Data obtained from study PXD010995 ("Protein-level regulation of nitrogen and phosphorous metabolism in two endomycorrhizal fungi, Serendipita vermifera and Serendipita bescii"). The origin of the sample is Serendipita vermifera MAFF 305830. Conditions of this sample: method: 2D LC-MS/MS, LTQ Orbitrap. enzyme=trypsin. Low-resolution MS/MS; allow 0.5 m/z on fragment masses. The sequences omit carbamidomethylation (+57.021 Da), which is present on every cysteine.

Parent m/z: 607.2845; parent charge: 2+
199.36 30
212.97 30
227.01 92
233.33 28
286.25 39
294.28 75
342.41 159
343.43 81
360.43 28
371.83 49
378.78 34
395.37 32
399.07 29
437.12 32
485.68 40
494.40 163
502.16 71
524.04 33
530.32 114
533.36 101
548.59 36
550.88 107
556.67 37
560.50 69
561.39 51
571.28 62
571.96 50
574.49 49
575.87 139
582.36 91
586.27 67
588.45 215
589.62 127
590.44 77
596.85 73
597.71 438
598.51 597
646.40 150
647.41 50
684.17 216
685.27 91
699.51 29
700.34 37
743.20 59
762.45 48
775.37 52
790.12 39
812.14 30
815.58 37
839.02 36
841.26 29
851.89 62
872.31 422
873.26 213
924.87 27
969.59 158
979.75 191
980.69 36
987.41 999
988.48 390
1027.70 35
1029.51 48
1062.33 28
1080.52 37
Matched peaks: 227.01 (b2) | 294.28 (y2) | 342.41 (b3) | 395.37 (y3) | 494.40 (y8++) | 530.32 (b5) | 550.88 (y9++) | 598.51 (precursor-H2O++) | 684.17 (y5) | 685.27 (y5 isotope) | 872.31 (y7) | 873.26 (y7 isotope) | 987.41 (y8) | 988.48 (y8 isotope)
Assignment: LLDGMCETFK
Probability: 99%
Formula: C52H84N12O17S2
Calculated mass: 1212.5519 Da
Precursor mass error: +2.1 ppm
From protein: glucan endo-1,3-beta-D-glucosidase (M408DRAFT_328467, A0A0C2XM67)
Species: Serendipita vermifera
Observed mass: 1212.554 Da